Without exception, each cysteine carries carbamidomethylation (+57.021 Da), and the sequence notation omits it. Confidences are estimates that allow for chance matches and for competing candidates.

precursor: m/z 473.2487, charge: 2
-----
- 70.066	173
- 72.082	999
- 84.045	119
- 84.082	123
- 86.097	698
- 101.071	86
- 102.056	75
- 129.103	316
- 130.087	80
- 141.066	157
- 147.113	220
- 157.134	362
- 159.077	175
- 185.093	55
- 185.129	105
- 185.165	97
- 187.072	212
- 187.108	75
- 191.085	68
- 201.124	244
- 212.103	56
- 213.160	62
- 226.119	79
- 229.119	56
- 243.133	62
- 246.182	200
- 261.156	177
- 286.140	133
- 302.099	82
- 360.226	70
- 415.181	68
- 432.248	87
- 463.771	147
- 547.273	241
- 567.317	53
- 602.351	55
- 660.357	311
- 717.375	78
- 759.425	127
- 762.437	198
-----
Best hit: ADVLDADVK (prob. 99%)
Modified residues: none; Molecular formula: C40H68N10O16; Calculated monoisotopic mass: 944.4815 Da; Precursor mass error: +1.4 ppm; Intensity explained: 67%; Protein: DUF3383 family protein (GPY51_13675, A0A6L9JKJ2); Organism: Photorhabdus laumondii; Order not fixed by the main ion series: A1-D2, A6-D7
Peaks accounted for:
ion	m/z
imm V	72.082
imm K-17	84.082
imm L/I	86.097
y1-18	129.103
y1-17	130.087
y1	147.113
a2	159.077
VL-28 internal	185.165
b2	187.072
LD-28 internal	201.124
VL internal	213.160
LD internal	229.119
y2	246.182
b3	286.140
DAD internal	302.099
LDAD internal	415.181
y4	432.248
y5	547.273
y6	660.357
y7	759.425

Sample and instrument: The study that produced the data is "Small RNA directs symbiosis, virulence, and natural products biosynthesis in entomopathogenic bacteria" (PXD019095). The sample was taken from Photorhabdus laumondii. Proteolysis was carried out with trypsin. MS/MS acquired on Q Exactive.